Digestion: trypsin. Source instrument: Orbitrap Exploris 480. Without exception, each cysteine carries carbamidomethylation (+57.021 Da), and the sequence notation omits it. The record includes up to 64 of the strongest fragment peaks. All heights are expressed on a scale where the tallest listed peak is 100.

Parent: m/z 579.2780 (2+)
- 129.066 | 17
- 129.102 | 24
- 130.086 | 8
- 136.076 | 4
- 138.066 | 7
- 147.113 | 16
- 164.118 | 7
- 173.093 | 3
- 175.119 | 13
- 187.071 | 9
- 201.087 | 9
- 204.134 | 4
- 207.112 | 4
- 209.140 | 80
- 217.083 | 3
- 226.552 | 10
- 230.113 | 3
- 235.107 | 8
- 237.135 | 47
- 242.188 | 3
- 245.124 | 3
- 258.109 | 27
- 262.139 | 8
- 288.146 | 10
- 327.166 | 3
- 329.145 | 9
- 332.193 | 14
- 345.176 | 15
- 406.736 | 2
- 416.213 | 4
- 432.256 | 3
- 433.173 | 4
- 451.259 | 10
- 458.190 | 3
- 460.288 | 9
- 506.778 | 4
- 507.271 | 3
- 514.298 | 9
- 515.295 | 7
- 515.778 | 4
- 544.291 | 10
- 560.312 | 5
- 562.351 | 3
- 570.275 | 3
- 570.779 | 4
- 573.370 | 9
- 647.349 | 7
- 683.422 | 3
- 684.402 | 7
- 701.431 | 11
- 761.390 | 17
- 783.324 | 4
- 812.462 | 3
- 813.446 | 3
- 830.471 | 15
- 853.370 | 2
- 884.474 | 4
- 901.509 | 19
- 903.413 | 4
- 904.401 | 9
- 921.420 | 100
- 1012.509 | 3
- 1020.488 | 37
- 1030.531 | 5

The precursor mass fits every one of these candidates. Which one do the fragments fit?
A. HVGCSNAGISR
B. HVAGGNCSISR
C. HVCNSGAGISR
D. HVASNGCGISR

Choice C (HVCNSGAGISR). The counts of b and y ions that match are 6 for A, 5 for B, 9 for C and 6 for D.

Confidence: high
Annotated peaks: internal GA 129.066, y1 175.119, a2 209.140, b2 237.135, y2-NH3 245.124, y4 432.256, y6 560.312, p-H2O^2 570.275, y7 647.349, y8 761.390, b8 783.324, y9-H2O 903.413, y9-NH3 904.401, y9 921.420, y10 1020.488